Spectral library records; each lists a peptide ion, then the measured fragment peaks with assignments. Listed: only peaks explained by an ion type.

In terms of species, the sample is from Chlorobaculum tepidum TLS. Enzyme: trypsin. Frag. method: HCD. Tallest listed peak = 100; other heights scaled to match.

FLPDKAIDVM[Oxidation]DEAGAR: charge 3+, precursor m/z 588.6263
185.092 <4>(PD-CO internal) 200.140 <2>(KA internal) 213.087 <10>(PD internal) 233.165 <100>(a2) 244.130 <6>(DK internal) 246.157 <2>(y2)
261.160 <18>(b2) 263.070 <3>(M[Oxidation]D internal) 286.152 <2>(y3-NH3) 300.155 <2>(AID internal) 303.178 <11>(y3) 315.167 <3>(DKA internal)
341.182 <23>(PDK internal) 351.165 <4>(y7-CH4SO 2+) 356.206 <6>(y4-H2O) 357.189 <2>(y4-NH3) 362.139 <2>(DVM[Oxidation] internal) 374.215 <26>(y4)
383.164 <3>(y7 2+) 384.225 <2>(b7-H2O 2+) 400.700 <2>(y8-CH4SO 2+) 412.220 <37>(PDKA internal) 428.251 <3>(DKAI internal) 432.698 <2>(y8 2+)
485.247 <4>(y5-H2O) 501.910 <2>(y14 3+) 503.258 <27>(y5) 525.303 <17>(PDKAI internal) 600.272 <2>(y6-H2O) 614.321 <8>(y12-CH4SO 2+)
618.285 <38>(y6) 640.331 <18>(PDKAID internal) 646.321 <13>(y12 2+) 671.834 <4>(y13-CH4SO 2+) 701.322 <20>(y7-CH4SO) 703.833 <6>(y13 2+)
720.361 <20>(y14-CH4SO 2+) 743.353 <3>(y14-H2O 2+) 752.360 <41>(y14 2+) 765.320 <21>(y7) 800.391 <16>(y15-NH3 2+) 864.388 <14>(y8)
900.481 <4>(b8) 915.417 <33>(y9-CH4SO) 961.401 <2>(y9-H2O) 979.416 <36>(y9) 1028.501 <26>(y10-CH4SO) 1074.490 <2>(y10-H2O)
1092.500 <28>(y10) 1099.537 <23>(y11-CH4SO) 1163.536 <22>(y11) 1227.637 <3>(y12-CH4SO) 1291.635 <2>(y12) 1342.656 <3>(y13-CH4SO)
1406.665 <2>(y13)
Confidence: 99%

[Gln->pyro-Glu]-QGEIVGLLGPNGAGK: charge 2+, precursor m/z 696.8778
186.123 <14>(y2-H2O) 298.103 <26>(b3) 383.193 <44>(a4) 411.187 <66>(b4) 482.261 <13>(a5) 510.256 <19>(b5)
543.289 <26>(y6) 567.278 <43>(b6) 600.310 <97>(y7) 680.360 <11>(b7) 713.394 <42>(y8) 826.480 <14>(y9)
883.498 <100>(y10) 982.566 <15>(y11)
Confidence: 99%